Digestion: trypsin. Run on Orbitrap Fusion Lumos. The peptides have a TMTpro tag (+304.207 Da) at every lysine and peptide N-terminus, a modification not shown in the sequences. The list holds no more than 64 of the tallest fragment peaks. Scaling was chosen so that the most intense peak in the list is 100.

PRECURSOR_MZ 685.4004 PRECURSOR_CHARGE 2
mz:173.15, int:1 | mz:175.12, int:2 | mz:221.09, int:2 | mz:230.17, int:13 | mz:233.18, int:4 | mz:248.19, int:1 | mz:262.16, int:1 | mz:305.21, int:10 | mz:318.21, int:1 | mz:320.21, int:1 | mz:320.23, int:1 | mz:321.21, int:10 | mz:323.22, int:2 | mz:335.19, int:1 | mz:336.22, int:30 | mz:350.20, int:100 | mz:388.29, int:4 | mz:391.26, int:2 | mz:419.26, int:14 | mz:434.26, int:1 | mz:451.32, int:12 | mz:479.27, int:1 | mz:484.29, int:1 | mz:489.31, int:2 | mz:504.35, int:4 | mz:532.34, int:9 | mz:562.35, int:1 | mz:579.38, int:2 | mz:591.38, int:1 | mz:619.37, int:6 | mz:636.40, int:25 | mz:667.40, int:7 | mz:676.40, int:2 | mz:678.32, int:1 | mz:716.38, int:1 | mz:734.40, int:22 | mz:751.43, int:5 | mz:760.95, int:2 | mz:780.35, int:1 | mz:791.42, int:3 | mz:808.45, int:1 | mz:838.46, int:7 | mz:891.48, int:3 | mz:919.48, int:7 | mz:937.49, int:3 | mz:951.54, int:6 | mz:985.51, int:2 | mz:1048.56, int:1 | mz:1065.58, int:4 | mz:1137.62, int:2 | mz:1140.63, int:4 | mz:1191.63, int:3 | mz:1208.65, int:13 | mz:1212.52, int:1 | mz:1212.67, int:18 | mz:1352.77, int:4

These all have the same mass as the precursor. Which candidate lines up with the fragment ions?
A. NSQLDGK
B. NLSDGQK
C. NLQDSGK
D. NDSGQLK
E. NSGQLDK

Choice B, NLSDGQK.

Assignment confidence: 0.99
Labelled peaks:
ion	m/z
tag ion	305.21
a1	391.26
b1	419.26
y1	451.32
a2	504.35
b2	532.34
y2-NH3	562.35
y2	579.38
a3	591.38
b3	619.37
y3	636.40
p-H2O++	676.40
b4-H2O	716.38
b4	734.40
y4	751.43
b5	791.42
y5	838.46
a6	891.48
b6	919.48
y6	951.54